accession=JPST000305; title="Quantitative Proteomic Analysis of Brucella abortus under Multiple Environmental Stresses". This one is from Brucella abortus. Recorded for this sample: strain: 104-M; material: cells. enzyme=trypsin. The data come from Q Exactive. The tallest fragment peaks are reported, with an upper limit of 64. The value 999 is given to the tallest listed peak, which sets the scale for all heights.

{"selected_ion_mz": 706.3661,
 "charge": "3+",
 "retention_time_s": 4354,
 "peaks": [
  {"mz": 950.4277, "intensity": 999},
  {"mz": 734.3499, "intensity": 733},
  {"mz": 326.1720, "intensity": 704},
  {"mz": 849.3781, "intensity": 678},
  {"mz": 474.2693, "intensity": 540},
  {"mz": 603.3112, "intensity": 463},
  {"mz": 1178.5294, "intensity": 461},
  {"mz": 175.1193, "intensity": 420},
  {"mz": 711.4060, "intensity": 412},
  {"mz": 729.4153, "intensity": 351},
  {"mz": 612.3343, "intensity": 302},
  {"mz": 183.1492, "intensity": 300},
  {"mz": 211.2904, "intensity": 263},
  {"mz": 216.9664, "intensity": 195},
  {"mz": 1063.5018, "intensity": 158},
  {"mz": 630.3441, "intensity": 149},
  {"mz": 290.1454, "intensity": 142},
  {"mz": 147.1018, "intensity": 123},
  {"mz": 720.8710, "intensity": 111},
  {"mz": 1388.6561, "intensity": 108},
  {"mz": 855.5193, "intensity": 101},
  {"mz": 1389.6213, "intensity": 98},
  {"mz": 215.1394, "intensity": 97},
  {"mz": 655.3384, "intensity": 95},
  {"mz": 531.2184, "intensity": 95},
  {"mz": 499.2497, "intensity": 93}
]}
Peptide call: LGSSATLVPLDITDMEALDR - 99%
PTMs: none
Precursor mass error: +2.0 ppm
Explained intensity: 83%
Source protein: Oxidoreductase, short-chain dehydrogenase/reductase family (BruAb1_0467, Q57ES2)
Location: 54-73
Taxon: Brucella abortus
Measured neutral mass: 2116.076 Da
Order not fixed by the main ion series: L1-L7, P9-L10, A17-L18
Fragment matches: 950.4277 = y8, 734.3499 = y6, 326.1720 = int. PLD, 849.3781 = y7, 474.2693 = y4, 603.3112 = y5, 1178.5294 = y10, 175.1193 = y1, 711.4060 = b8-H2O, 729.4153 = b8, 612.3343 = b7-H2O, 1063.5018 = y9, 630.3441 = b7, 290.1454 = y2, 1388.6561 = y12, 215.1394 = int. TL, 499.2497 = b6-H2O